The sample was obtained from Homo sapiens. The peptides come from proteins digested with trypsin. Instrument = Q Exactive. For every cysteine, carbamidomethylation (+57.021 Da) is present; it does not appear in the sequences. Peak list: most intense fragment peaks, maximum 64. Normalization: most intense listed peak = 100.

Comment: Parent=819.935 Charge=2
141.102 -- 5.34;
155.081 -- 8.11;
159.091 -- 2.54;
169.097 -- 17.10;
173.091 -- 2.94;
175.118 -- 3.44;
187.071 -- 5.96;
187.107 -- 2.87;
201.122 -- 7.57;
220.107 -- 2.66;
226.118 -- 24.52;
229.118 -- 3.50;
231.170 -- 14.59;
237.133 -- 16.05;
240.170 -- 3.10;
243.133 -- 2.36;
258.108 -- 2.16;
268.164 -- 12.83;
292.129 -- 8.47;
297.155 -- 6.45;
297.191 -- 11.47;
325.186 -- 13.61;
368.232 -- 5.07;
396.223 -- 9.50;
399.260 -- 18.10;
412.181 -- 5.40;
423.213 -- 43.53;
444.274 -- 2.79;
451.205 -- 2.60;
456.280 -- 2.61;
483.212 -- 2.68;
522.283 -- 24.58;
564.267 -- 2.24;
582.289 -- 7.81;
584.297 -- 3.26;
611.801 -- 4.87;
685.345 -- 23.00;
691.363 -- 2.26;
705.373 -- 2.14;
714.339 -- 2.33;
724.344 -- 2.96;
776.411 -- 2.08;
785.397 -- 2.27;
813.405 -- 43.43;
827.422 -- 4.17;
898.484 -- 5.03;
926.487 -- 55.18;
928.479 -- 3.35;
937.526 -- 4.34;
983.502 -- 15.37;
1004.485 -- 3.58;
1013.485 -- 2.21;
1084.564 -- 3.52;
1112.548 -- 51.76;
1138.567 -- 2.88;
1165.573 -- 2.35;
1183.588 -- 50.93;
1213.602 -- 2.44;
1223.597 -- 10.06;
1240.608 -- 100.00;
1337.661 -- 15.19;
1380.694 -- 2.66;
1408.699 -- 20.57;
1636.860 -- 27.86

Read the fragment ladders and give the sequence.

Precursor: m/z 819.935; charge: 2+; neutral mass: 1637.855 Da.

Reading the y ions from the C-terminus, with water plus a proton (19.018) as the start:
y2 231.170: +212.152 = a gap that may be L/I + V (this step gives no order)
y4 399.260: +168.090 = a gap that may be A + P (this step gives no order)
y5 456.280: +57.020 = G
The whole peptide (MH+) lies 1182.58 above the last y ion, matching residues not identified by this step

b series, read from the N-terminus, beginning at a proton (1.007):
b2 237.133: +236.126 = a gap that may be H + V (this step gives no order)
b3 423.213: +186.080 = W
b4 522.283: +99.070 = V
b5 685.345: +163.062 = Y
b6 813.405: +128.060 = Q
b7 926.487: +113.082 = L/I
b8 983.502: +57.015 = G
b9 1112.548: +129.046 = E
b10 1183.588: +71.040 = A
b11 1240.608: +57.020 = G
b12 1337.661: +97.053 = P
b13 1408.699: +71.038 = A
From: last b ion; to: whole peptide (MH+ - H2O); difference: 212.15 = a gap that may be L/I + V (this step gives no order)

Together the steps give [gap 236.126]WVYQLGEAGPA[gap 212.152], with each open stretch written as its mass. L is written for L/I.

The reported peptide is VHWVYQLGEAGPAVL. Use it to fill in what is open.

- VH: calculated 236.127, observed 236.126
- VL: calculated 212.152, observed 212.152
The whole peptide comes to 1637.857 Da, against 1637.855 measured.

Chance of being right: 99%
Marked peaks:
y2+ 231.170
y4+ 399.260
y5+ 456.280
b2+ 237.133
b3+ 423.213
b4+ 522.283
b5+ 685.345
b6+ 813.405
b7+ 926.487
b8+ 983.502
b9+ 1112.548
b10+ 1183.588
b11+ 1240.608
b12+ 1337.661
b13+ 1408.699
b10-H2O+ 1165.573
b11-H2O++ 611.801
internal PA-CO 141.102
internal GP 155.081
internal PA 169.097
internal GE 187.071
internal AGP 226.118
internal GEA 258.108
internal PAV 268.164
internal YQ 292.129
internal AGPA 297.155
internal GPAV 325.186
immonium W 159.091